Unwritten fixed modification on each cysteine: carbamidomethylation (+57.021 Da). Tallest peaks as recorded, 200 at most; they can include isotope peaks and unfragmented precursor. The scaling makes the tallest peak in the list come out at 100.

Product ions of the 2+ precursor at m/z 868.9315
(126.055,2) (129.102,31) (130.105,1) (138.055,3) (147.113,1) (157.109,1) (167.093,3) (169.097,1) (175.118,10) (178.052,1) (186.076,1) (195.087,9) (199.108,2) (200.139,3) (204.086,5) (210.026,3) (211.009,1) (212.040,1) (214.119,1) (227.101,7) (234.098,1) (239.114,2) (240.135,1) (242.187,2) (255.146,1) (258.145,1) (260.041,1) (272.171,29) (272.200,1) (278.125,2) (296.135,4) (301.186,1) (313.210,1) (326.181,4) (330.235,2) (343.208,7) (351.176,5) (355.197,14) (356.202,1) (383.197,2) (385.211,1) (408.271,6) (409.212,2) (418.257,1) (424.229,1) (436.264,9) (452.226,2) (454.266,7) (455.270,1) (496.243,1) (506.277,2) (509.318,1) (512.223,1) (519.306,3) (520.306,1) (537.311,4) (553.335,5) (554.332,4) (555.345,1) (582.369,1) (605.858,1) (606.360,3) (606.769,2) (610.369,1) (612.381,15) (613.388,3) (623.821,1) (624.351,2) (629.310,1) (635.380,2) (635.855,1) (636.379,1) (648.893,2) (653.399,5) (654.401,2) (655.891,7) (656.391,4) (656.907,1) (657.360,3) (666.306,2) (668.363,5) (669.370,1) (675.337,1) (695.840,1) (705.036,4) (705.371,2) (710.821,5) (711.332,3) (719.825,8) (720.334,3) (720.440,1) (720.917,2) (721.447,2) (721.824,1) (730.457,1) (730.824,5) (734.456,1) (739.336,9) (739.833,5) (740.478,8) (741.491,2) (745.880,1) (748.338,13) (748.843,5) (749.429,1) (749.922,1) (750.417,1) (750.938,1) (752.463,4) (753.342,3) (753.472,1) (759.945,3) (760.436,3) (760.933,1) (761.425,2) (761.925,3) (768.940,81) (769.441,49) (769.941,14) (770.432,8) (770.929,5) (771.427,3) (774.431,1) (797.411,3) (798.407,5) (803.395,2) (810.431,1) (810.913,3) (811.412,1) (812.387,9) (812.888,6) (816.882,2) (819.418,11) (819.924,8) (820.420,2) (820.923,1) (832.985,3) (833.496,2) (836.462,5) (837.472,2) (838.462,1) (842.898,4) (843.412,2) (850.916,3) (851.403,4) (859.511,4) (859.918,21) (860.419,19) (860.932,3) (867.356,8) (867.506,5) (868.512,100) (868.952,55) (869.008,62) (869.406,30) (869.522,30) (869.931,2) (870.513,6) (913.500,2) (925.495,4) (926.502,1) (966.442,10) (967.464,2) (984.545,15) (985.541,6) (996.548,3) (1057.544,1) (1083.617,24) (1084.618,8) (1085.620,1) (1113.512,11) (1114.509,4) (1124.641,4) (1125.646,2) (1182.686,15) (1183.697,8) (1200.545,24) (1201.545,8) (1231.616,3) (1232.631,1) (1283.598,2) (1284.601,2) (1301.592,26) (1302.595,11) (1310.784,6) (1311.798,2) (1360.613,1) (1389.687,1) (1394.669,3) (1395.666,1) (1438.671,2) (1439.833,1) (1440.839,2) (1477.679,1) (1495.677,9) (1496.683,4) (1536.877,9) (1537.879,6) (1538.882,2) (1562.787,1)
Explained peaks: {"175.118": "y1", "343.208": "y3", "506.277": "y4", "666.306": "y5", "753.342": "y6", "966.442": "y8", "1113.512": "y9", "1200.545": "y10", "1301.592": "y11", "1438.671": "y12", "719.825": "y12(2+)", "1495.677": "y13", "748.338": "y13(2+)", "812.387": "y14(2+)", "242.187": "b2", "436.264": "b4", "537.311": "b5", "624.351": "b6", "984.545": "b9", "1231.616": "b11", "1394.669": "b12", "157.109": "y1-H2O", "326.181": "y3-NH3", "1283.598": "y11-H2O", "710.821": "y12-H2O(2+)", "711.332": "y12-NH3(2+)", "1477.679": "y13-H2O", "739.336": "y13-H2O(2+)", "803.395": "y14-H2O(2+)", "418.257": "b4-H2O", "519.306": "b5-H2O", "408.271": "a4", "509.318": "a5", "859.918": "p-H2O(2+)", "278.125": "internal-GHT-H2O", "296.135": "internal-GHT", "424.229": "internal-KGHT", "520.306": "b5-H2O+i", "720.334": "y12(2+)+i", "739.833": "y13-H2O(2+)+i", "748.843": "y13(2+)+i", "812.888": "y14(2+)+i", "860.419": "p-H2O(2+)+i", "860.932": "p-H2O(2+)+2i", "985.541": "b9+i", "1114.509": "y9+i", "1201.545": "y10+i", "1232.631": "b11+i", "1284.601": "y11-H2O+i", "1302.595": "y11+i", "1395.666": "b12+i", "1496.683": "y13+i"}
Top candidate: LKGHTSFVNSCYPAR [almost certain]
Modified residues: only the fixed ones
Elemental formula: C76H117N23O22S
Mass error: +1.2 ppm
Backbone bonds with an ion: 12 of 14
Protein: U5 small nuclear ribonucleoprotein 40 kDa protein (Snrnp40, Q6PE01)
Protein's organism: Mus musculus

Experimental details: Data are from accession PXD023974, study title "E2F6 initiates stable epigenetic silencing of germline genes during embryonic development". The sample was prepared from Mus musculus. Conditions of this sample: strain: E14TG2a embryonic stem cells; material: nuclear extract; genotype: 3xHA-E2F6 expressing; treatment: anti-HA immunoprecipitation. The mass spectrometer was Q Exactive Plus.